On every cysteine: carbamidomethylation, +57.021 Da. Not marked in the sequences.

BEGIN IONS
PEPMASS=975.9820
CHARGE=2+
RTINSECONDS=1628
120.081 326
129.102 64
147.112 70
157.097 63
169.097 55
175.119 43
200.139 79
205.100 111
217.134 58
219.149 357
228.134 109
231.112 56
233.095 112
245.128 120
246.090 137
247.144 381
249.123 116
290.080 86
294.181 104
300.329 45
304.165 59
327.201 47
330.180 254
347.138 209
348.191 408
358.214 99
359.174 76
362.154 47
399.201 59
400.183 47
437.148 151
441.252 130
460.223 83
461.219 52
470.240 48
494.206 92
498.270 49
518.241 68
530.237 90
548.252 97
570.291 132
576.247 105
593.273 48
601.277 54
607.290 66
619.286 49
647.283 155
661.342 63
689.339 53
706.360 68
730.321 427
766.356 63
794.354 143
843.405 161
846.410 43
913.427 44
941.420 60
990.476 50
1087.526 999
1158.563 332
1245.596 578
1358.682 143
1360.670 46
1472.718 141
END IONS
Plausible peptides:
* VFTMNLSAPFICEFFK 99%
Calculated mass: 1949.9420 Da; Share of listed intensity explained: 86%; Cleavages seen: 14 of 15; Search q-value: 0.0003; Observed mass: 1949.949 Da; Order not fixed by the main ion series: V1-F2
Labelled peaks:
120.081,immonium F
129.102,y1-H2O
147.112,y1
169.097,int AP
200.139,int NL-CO
205.100,int TM-CO
217.134,int PF-CO
219.149,a2
228.134,int NL
231.112,int FT-H2O
233.095,int TM
245.128,int PF
246.090,int MN
247.144,b2
249.123,int FT
290.080,int CE
294.181,y2
330.180,b3-H2O
347.138,int TMN
348.191,b3
358.214,int PFI
359.174,int MNL
437.148,int CEF
441.252,y3
460.223,int TMNL
461.219,b4-H2O
494.206,int FTMN
518.241,int PFIC
570.291,y4
576.247,b5-NH3
593.273,b5
647.283,int PFICE
706.360,b6
730.321,y5
794.354,int PFICEF
843.405,y6
846.410,b8-H2O
990.476,y7
1087.526,y8
1158.563,y9
1245.596,y10
1358.682,y11
1472.718,y12

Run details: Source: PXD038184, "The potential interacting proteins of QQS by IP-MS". The specimen is from Arabidopsis thaliana. Recorded for this sample: material: anthers; time: flower stage 12-15; extract: immunoprecipitate. Proteins were cut into peptides with trypsin. The fragmentation method was HCD, and the measurements were made on LTQ.